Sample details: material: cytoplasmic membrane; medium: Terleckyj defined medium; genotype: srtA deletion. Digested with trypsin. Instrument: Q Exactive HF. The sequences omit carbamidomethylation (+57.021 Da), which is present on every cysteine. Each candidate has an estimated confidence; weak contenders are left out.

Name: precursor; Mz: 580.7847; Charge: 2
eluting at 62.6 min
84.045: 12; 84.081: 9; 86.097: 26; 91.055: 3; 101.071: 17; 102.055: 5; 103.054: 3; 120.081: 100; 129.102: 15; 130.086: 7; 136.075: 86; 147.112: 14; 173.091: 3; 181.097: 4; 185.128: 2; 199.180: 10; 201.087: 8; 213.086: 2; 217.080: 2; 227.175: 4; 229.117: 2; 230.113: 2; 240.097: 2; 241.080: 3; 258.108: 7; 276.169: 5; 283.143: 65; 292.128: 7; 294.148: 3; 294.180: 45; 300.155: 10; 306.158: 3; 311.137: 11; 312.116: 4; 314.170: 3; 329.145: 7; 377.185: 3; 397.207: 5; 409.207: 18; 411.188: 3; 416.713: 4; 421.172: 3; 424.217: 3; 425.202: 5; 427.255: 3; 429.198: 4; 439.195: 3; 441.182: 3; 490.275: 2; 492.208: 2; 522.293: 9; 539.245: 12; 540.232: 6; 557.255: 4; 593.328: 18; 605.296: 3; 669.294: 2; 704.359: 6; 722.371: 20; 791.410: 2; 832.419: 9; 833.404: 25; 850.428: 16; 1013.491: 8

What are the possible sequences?
FYQEALDFK
Conf.: 99%

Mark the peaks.
immonium F 120.081, immonium Y 136.075, a2 283.143, y2 294.180, immonium L/I 86.097, y7-NH3 833.404, y6 722.371, y3 409.207, y5 593.328, immonium Q 101.071, y7 850.428, y1-H2O 129.102, y1 147.112, immonium E-H2O 84.045, b2 311.137, int ALD 300.155, y7-H2O 832.419, y4 522.293, immonium K-NH3 84.081, int EA 201.087, y8 1013.491, int YQ 292.128, int QEA 329.145, y1-NH3 130.086, int QE 258.108, y6-H2O 704.359, immonium E 102.055, y2-H2O 276.169, y7-H2O 2+ 416.713, int EALD 429.198, b3 439.195, int EA-CO 173.091, int EAL 314.170, int YQE 421.172, int QE-H2O 240.097, int LD 229.117, int AL 185.128, int QE-CO 230.113, int YQEA 492.208